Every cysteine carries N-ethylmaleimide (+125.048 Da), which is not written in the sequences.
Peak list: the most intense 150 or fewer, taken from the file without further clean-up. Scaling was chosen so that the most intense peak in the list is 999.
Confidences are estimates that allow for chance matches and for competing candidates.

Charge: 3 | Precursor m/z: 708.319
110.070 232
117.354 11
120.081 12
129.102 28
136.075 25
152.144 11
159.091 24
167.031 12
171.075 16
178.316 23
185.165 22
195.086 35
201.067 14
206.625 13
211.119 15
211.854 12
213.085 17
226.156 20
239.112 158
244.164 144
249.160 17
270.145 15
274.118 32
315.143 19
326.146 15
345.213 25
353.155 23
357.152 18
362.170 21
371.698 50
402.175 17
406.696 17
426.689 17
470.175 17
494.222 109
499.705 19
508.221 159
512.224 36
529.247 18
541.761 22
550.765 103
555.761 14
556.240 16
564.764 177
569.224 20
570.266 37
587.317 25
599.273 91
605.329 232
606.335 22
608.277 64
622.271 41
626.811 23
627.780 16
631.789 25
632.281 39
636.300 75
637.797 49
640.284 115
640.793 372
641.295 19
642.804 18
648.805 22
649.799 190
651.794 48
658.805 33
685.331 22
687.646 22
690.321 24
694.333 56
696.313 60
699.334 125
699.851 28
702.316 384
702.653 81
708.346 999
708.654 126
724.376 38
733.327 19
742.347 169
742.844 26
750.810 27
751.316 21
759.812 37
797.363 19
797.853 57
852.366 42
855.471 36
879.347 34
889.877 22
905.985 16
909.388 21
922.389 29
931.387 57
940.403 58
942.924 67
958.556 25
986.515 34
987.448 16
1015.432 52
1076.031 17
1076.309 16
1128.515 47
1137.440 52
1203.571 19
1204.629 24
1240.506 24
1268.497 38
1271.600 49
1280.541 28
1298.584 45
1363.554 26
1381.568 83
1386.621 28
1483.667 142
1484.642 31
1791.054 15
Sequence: HTSWQPDGCMLHPYTPK
Estimated probability: 0.99
Molecular formula: C95H135N25O27S2; Explained intensity: 47%; Bonds covered: 13 of 16
Peak labels: {"110.070": "H immonium", "129.102": "y1-H2O", "136.075": "Y immonium", "159.091": "W immonium", "211.119": "a2", "213.085": "PD internal", "226.156": "y2-H2O", "239.112": "b2", "244.164": "y2", "274.118": "SW internal", "315.143": "WQ internal", "326.146": "b3", "345.213": "y3", "362.170": "PYT internal", "371.698": "y6++", "402.175": "SWQ internal", "426.689": "b7++", "494.222": "b4-H2O", "512.224": "b4", "569.224": "b9++", "587.317": "y5-H2O", "599.273": "y9-NH3++", "605.329": "y5", "606.335": "y5 isotope", "622.271": "b5-H2O", "627.780": "y10-NH3++", "636.300": "y10++", "640.284": "b5", "702.316": "precursor-H2O+++", "702.653": "precursor-H2O+++ isotope", "724.376": "y6-H2O", "733.327": "y12-H2O++", "742.347": "y12++", "742.844": "y12++ isotope", "750.810": "b12-H2O++", "751.316": "b12-H2O++ isotope", "759.812": "b12++", "797.363": "y13-H2O++", "797.853": "y13-NH3++", "852.366": "b7", "855.471": "y7", "889.877": "b14++", "909.388": "b8", "931.387": "b15-H2O++", "940.403": "b15++", "942.924": "y15++", "986.515": "y8", "1137.440": "b9", "1268.497": "b10", "1271.600": "y10", "1363.554": "b11-H2O", "1381.568": "b11", "1386.621": "y11", "1483.667": "y12"}

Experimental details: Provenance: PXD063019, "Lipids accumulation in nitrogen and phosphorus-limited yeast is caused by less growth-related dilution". Organisms in this study: Yarrowia lipolytica and Rhodotorula toruloides. Conditions of this sample: strain: IFO0880; material: cells; method: label-free data-dependent acquisition, Orbitrap Fusion Lumos. enzyme=trypsin. For these spectra the fragmentation method was HCD.